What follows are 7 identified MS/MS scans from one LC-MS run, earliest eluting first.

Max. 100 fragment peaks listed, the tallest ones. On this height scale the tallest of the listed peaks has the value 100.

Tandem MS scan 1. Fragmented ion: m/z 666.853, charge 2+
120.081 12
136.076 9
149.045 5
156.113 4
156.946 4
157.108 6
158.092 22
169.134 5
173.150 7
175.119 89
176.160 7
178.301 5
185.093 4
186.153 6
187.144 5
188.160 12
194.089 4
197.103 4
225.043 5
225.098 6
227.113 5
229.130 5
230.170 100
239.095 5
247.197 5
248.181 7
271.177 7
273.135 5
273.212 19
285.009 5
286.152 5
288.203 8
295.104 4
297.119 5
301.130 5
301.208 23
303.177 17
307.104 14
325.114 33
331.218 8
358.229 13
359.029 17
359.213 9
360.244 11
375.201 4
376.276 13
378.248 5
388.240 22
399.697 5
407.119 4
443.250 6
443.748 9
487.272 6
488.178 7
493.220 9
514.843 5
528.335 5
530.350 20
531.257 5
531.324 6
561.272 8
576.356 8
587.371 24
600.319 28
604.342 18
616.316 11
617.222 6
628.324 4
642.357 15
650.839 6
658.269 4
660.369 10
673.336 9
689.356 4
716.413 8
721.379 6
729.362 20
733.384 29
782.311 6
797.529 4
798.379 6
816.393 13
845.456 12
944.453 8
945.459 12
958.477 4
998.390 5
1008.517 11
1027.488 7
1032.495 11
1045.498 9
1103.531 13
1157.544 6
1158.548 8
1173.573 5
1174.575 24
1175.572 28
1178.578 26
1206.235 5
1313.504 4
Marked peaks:
- 175.12: y1 +R
- 288.20: y2 +L
- 604.34: y5 +SQT
- 733.38: y6 +E
- 945.46: y8 +PD
- 1032.50: y9 +S
- 301.21: b1 +(+229.16)-A
- 388.24: b2 +S
- 600.32: b4 +PD
- 729.36: b5 +E
- 816.39: b6 +S
- 944.45: b7 +Q
- 1045.50: b8 +T
- 157.11: y1-18
- 158.09: y1-17
- 271.18: y2-17
- 798.38: b6-18
- 1027.49: b8-18
- 273.21: a1
- 360.24: a2
- 658.27: PDESQT internal
- 230.17: cleaved tag
Likeliest peptide: (+229.16)-ASPDESQTLR
Certainty: firm
Modifications: a TMT 6/10/11-plex tag on the N-terminus | Formula: C52[13C]4H94N15[15N]O21 | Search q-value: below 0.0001 | Protein match: Disks large-associated protein 1 (Dlgap1, Q9D415) | Location: 168-177

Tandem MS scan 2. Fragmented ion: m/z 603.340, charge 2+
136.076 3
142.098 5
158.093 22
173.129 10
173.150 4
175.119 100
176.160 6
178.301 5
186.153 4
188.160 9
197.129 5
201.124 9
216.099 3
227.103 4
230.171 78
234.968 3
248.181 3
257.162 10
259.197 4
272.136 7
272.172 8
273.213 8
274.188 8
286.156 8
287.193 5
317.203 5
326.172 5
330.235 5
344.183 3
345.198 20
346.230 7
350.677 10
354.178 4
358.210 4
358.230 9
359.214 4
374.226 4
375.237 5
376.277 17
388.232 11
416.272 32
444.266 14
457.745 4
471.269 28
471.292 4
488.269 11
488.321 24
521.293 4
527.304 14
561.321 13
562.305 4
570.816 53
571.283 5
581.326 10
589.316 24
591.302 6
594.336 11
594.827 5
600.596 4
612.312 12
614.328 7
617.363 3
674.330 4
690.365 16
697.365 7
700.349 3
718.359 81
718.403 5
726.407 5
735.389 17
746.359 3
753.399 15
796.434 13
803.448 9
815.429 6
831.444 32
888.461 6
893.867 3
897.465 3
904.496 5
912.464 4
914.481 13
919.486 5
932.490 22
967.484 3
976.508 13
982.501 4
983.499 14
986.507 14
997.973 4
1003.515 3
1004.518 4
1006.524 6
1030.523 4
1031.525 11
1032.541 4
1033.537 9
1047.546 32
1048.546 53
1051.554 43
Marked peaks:
- 175.12: y1 +R
- 274.19: y2 +V
- 375.24: y3 +T
- 488.32: y4 +L
- 617.36: y5 +E
- 919.49: y8 +SNT
- 287.19: b1 +(+229.16)-G
- 374.23: b2 +S
- 488.27: b3 +N
- 589.32: b4 +T
- 718.36: b5 +E
- 831.44: b6 +L
- 932.49: b7 +T
- 158.09: y1-17
- 257.16: y2-17
- 358.21: y3-17
- 471.29: y4-17
- 815.43: y7-17
- 700.35: b5-18
- 914.48: b7-18
- 259.20: a1
- 346.23: a2
- 561.32: a4
- 690.37: a5
- 803.45: a6
- 904.50: a7
- 594.34: p-18(2+)
- 594.83: p-17(2+)
- 326.17: TEL-18 internal
- 344.18: TEL internal
- 230.17: cleaved tag
Likeliest peptide: (+229.16)-GSNTELTVR
Certainty: firm
Modifications: a TMT 6/10/11-plex tag on the N-terminus | Formula: C47[13C]4H89N14[15N]O18 | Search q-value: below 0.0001 | Protein match: Neural cell adhesion molecule 2 (Ncam2, O35136) | Location: 261-269

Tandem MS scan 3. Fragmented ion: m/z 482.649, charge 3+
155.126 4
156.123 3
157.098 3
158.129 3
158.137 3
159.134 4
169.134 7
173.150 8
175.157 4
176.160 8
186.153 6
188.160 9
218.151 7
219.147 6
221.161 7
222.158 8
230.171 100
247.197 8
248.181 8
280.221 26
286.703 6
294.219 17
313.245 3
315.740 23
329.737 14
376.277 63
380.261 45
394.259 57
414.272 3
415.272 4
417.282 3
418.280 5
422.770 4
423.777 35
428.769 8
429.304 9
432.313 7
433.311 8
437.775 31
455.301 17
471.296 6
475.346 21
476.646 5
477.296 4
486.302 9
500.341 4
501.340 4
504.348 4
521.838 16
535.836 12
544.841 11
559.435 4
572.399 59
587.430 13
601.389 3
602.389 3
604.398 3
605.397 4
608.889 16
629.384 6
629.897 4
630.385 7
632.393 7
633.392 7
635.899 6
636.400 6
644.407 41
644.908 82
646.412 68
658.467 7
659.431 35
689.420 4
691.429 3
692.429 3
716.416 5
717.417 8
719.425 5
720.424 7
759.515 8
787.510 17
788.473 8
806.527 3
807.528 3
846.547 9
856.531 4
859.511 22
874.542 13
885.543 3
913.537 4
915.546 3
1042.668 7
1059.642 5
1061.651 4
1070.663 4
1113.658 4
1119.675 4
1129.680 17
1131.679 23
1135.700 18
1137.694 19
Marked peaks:
- 376.28: y1 +K(+229.16)
- 475.35: y2 +V
- 572.40: y3 +P
- 286.70: y3(2+)
- 659.43: y4 +S
- 788.47: y5 +E
- 859.51: y6 +A
- 587.43: b1 +(+229.16)-K(+229.16)
- 294.22: b1(2+)
- 658.47: b2 +A
- 329.74: b2(2+)
- 787.51: b3 +E
- 394.26: b3(2+)
- 874.54: b4 +S
- 437.78: b4(2+)
- 486.30: b5(2+) +P
- 1070.66: b6 +V
- 535.84: b6(2+)
- 856.53: b4-18
- 428.77: b4-18(2+)
- 477.30: b5-18(2+)
- 559.44: a1
- 759.52: a3
- 846.55: a4
- 1042.67: a6
- 476.65: p-18(3+)
- 230.17: cleaved tag
Likeliest peptide: (+229.16)-K(+229.16)AESPVK(+229.16)
Certainty: firm
Modifications: a TMT 6/10/11-plex tag on the N-terminus, a TMT 6/10/11-plex tag on K1 and a TMT 6/10/11-plex tag on K7 | Formula: C57[13C]12H119N12[15N]3O17 | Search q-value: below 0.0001 | Protein match: Neurofilament medium polypeptide (Nefm, P08553) | Location: 666-672

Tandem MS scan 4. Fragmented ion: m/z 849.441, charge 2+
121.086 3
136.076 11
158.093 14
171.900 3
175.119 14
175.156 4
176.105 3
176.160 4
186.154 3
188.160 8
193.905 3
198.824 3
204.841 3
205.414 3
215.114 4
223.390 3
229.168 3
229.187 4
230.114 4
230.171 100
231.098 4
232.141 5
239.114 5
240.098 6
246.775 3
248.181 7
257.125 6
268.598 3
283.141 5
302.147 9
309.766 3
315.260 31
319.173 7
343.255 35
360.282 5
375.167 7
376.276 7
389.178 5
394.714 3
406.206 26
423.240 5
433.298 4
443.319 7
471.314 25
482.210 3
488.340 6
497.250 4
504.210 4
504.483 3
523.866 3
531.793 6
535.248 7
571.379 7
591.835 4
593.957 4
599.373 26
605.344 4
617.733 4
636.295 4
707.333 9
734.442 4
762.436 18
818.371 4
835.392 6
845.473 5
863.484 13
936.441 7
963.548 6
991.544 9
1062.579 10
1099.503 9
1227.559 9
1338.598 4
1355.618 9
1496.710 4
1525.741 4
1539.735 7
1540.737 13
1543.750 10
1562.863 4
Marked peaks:
- 175.12: y1 +R
- 232.14: y2 +G
- 319.17: y3 +S
- 406.21: y4 +S
- 535.25: y5 +E
- 636.30: y6 +T
- 707.33: y7 +A
- 835.39: y8 +Q
- 936.44: y9 +T
- 1099.50: y10 +Y
- 1227.56: y11 +Q
- 1355.62: y12 +Q
- 343.26: b1 +(+229.16)-L
- 471.31: b2 +Q
- 599.37: b3 +Q
- 762.44: b4 +Y
- 863.48: b5 +T
- 991.54: b6 +Q
- 1062.58: b7 +A
- 158.09: y1-17
- 215.11: y2-17
- 302.15: y3-17
- 389.18: y4-17
- 818.37: y8-17
- 1338.60: y12-17
- 845.47: b5-18
- 315.26: a1
- 443.32: a2
- 571.38: a3
- 734.44: a4
- 963.55: a6
- 230.11: TQ internal
- 231.10: TE internal
- 257.13: QQ internal
- 136.08: Imm-Y
- 230.17: cleaved tag
Likeliest peptide: (+229.16)-LQQYTQATESSGR
Certainty: firm
Modifications: a TMT 6/10/11-plex tag on the N-terminus | Formula: C68[13C]4H117N20[15N]O26 | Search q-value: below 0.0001 | Protein match: Lymphocyte-specific protein 1 (Lsp1, P19973) | Location: 222-234

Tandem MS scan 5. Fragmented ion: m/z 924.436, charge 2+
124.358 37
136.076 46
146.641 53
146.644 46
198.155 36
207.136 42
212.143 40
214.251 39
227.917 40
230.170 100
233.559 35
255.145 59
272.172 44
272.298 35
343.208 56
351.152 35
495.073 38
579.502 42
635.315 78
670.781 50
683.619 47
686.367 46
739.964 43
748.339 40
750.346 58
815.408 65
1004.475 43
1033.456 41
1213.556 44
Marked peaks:
- 272.17: y2 +PR
- 343.21: y3 +A
- 635.32: y5 +YE
- 750.35: y6 +D
- 1033.46: y9 +PAD
- 686.37: b4
- 815.41: b5 +E
- 1213.56: b9
- 255.15: y2-17
- 136.08: Imm-Y
- 230.17: cleaved tag
Likeliest peptide: (+229.16)-VNQDEPADDYEAPR
Certainty: good
Modifications: a TMT 6/10/11-plex tag on the N-terminus | Formula: C75[13C]4H119N20[15N]O30 | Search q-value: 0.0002 | Protein match: Rho guanine nucleotide exchange factor 4 (Arhgef4, Q7TNR9) | Location: 45-58

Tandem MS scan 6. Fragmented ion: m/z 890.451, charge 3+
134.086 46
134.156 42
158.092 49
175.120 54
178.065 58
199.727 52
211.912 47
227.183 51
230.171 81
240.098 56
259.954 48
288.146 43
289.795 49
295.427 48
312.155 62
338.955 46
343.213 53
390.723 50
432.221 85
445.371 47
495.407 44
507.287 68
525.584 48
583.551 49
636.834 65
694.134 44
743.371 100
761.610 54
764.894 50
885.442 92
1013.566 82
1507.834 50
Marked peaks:
- 175.12: y1 +R
- 432.22: y4 +EAG
- 743.37: y7 +PVD
- 885.44: y9 +AA
- 343.21: b4(2+)
- 1013.57: b7 +QAE
- 507.29: b7(2+)
- 636.83: b9(2+) +VC(+57.02)
- 764.89: b11(2+) +QQ
- 158.09: y1-17
- 312.16: PVD internal
- 230.17: cleaved tag
Likeliest peptide: (+229.16)-ALRDQAEVC(+57.02)QQQQAAPVDEAGR
Certainty: good
Modifications: a TMT 6/10/11-plex tag on the N-terminus and carbamidomethylation on C9 | Formula: C106[13C]4H182N35[15N]O39S | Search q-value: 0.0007 | Protein match: Spectrin alpha chain, erythrocytic 1 (Spta1, P08032) | Location: 955-976

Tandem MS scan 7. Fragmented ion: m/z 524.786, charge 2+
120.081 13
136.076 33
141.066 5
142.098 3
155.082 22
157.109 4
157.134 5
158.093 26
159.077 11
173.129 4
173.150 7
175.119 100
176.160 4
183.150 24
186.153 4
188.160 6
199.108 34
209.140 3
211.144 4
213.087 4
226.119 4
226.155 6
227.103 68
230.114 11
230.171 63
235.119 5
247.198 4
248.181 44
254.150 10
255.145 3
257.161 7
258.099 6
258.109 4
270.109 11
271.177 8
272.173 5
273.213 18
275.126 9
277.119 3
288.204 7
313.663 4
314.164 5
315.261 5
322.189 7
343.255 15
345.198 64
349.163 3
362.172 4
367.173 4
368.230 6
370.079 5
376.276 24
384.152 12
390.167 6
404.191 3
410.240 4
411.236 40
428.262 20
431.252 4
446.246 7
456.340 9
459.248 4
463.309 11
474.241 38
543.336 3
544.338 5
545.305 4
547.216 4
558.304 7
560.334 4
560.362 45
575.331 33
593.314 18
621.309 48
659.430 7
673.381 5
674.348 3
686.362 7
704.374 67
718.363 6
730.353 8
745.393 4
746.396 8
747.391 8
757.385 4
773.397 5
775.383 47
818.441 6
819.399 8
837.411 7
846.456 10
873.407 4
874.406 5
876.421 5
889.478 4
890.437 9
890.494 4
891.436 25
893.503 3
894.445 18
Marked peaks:
- 175.12: y1 +R
- 428.26: y4 +PGV
- 575.33: y5 +F
- 704.37: y6 +E
- 345.20: b1 +(+229.16)-D
- 474.24: b2 +E
- 621.31: b3 +F
- 718.36: b4 +P
- 775.38: b5 +G
- 157.11: y1-18
- 158.09: y1-17
- 257.16: y2-17
- 411.24: y4-17
- 558.30: y5-17
- 686.36: y6-18
- 446.25: a2
- 593.31: a3
- 747.39: a5
- 254.15: PGV internal
- 120.08: Imm-F
- 230.17: cleaved tag
Likeliest peptide: (+229.16)-DEFPGVR
Certainty: firm
Modifications: a TMT 6/10/11-plex tag on the N-terminus | Formula: C44[13C]4H74N11[15N]O14 | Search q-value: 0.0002 | Protein match: Aggrecan core protein (Acan, Q61282) | Location: 225-231

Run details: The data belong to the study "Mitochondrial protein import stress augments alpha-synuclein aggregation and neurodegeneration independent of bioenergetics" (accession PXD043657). Source species: Mus musculus. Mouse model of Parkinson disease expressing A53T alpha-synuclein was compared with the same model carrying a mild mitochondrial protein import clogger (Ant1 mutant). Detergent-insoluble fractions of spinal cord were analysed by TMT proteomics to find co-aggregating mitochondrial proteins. Sample conditions: material: spinal cord, Triton X-100 insoluble fraction; extract: 0.5% Triton X-100 insoluble fraction. Digestion enzyme: trypsin. Recorded on Orbitrap Fusion Lumos.